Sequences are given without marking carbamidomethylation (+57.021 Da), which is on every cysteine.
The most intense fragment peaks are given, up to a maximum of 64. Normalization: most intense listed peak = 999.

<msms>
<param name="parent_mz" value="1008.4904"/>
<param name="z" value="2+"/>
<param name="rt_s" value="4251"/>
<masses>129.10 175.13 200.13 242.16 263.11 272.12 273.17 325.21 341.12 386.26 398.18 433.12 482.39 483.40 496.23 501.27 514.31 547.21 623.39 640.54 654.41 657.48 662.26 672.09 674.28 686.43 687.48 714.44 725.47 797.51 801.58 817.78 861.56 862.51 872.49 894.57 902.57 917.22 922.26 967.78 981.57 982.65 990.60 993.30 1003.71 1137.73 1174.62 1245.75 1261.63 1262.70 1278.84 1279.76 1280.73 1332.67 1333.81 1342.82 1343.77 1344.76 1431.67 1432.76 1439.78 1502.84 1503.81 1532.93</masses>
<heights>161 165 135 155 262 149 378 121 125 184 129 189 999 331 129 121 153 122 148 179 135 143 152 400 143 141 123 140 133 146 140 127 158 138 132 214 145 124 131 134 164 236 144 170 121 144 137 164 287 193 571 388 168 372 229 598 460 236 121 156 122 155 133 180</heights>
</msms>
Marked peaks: 175.13: y1 +R; 272.12: y2 +P; 482.39: y4 +PL; 654.41: y6 +GD; 725.47: y7 +A; 872.49: y8 +M(+15.99); 1245.75: y11 +PYL; 623.39: y11(2+); 1342.82: y12 +P; 672.09: y12(2+); 1502.84: y13 +C; 273.17: b3 +GSQ; 386.26: b4 +L; 514.31: b5 +Q; 674.28: b6 +C; 496.23: b5-18; 483.40: y4 iso1; 1343.77: y12 iso1; 1503.81: y13 iso1
Best match: GSQLQCPPYLM(+15.99)AGDPLPR
Confidence: very high
Lower-ranked matches: none
PTMs: oxidation on M11
Precursor error: +2.9 ppm
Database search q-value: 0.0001
From protein: Uncharacterized protein (TGME49_315280, S8EXC8)
Protein's organism: Toxoplasma gondii
Order not shown by the fragments: G1-Q3, P8-L10, G13-D14, P15-L16

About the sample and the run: In terms of species, the sample is from Toxoplasma gondii. The peptides come from proteins digested with trypsin. The spectra were recorded on Orbitrap Eclipse. Fragment masses are of low resolution, good to about 0.5 m/z.